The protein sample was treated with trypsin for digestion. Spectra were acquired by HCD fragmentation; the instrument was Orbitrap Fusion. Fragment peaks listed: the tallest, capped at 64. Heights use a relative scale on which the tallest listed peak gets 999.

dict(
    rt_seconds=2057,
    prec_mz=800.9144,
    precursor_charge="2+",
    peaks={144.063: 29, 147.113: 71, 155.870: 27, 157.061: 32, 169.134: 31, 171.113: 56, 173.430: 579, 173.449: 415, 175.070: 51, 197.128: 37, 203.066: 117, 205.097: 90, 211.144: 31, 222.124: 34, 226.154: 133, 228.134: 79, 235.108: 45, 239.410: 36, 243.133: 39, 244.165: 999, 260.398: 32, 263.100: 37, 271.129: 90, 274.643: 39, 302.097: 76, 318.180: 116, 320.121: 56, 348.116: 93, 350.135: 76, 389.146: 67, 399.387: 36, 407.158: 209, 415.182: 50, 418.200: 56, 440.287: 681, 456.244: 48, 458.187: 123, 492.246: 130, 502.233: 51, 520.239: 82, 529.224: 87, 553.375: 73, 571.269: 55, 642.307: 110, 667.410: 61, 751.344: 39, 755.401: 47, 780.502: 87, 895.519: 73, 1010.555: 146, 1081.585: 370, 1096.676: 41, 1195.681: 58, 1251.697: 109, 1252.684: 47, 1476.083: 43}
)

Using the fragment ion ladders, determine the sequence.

A precursor at m/z 800.9144 with charge 2+ means a neutral mass of 1599.814 Da.

y ions: C-terminus first, starting mass water plus a proton (19.018):
y1 147.113: +128.095 = K
y2 244.165: +97.052 = P
y4 440.287: +196.122 = a gap, perhaps P + V
y5 553.375: +113.088 = L/I
y6 667.410: +114.035 = N
y7 780.502: +113.092 = L/I
y8 895.519: +115.017 = D
y9 1010.555: +115.036 = D
y10 1081.585: +71.030 = A
y12 1251.697: +170.112 = a gap, perhaps A + V, or G + L/I
From the final y ion to the full peptide (MH+): 349.12 = a gap, perhaps W + Y

Reading the b ions from the N-terminus, with a proton (1.007) as the start:
b2 203.066: +202.059 = a gap, perhaps A + M, or C + V, or D + S
b3 350.135: +147.069 = F
b4 407.158: +57.023 = G
b5 520.239: +113.081 = L/I

Reading, N- to C-terminus: [gap 202.059]FGLADDLNL[gap 196.122]PK (unresolved stretches are given as masses). L = Leu or Ile.

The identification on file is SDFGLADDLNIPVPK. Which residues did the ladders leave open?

SD weighs 202.059, for the gap of 202.059.
PV weighs 196.121, for the gap of 196.122.
The whole peptide comes to 1599.814 Da, against 1599.814 measured.

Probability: 99%
Annotation:
m/z 147.113: y1
m/z 169.134: int(PV-CO)
m/z 171.113: int(GL)
m/z 175.070: a2
m/z 197.128: int(PV)
m/z 203.066: b2
m/z 205.097: int(FG)
m/z 211.144: int(IP)
m/z 226.154: y2-H2O
m/z 228.134: int(LN)
m/z 235.108: int(DF-CO)
m/z 244.165: y2
m/z 263.100: int(DF)
m/z 302.097: int(ADD)
m/z 318.180: int(FGL)
m/z 350.135: b3
m/z 389.146: b4-H2O
m/z 407.158: b4
m/z 415.182: int(LADD)
m/z 440.287: y4
m/z 456.244: int(DLNI)
m/z 458.187: int(DDLN)
m/z 492.246: a5
m/z 502.233: b5-H2O
m/z 520.239: b5
m/z 553.375: y5
m/z 667.410: y6
m/z 780.502: y7
m/z 895.519: y8
m/z 1010.555: y9
m/z 1081.585: y10
m/z 1251.697: y12